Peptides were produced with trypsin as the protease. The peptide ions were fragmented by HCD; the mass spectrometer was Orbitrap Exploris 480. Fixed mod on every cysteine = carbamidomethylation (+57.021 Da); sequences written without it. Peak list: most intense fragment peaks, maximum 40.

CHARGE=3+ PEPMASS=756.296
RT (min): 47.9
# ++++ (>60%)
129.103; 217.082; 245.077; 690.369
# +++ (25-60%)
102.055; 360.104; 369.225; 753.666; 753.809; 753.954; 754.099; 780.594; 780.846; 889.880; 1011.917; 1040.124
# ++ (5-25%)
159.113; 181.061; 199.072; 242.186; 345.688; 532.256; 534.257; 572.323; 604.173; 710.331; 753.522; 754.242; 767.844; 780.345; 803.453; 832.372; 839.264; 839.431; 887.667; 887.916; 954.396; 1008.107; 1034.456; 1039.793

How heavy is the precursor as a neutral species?
In daltons, 2265.866, from (m/z − 1.00728) × 3.

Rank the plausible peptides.
DEDEDEDDEDEQIPSHPPR (90%)

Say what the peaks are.
imm. E	102.055
a_2	217.082
b_2	245.077
y_6++	345.688
b_3	360.104
y_3	369.225
b_5	604.173
y_6	690.369
y_12++	710.331
y_13++	767.844
y_7	803.453
y_14++	832.372
y_15++	889.880
y_16++	954.396
y_17++	1011.917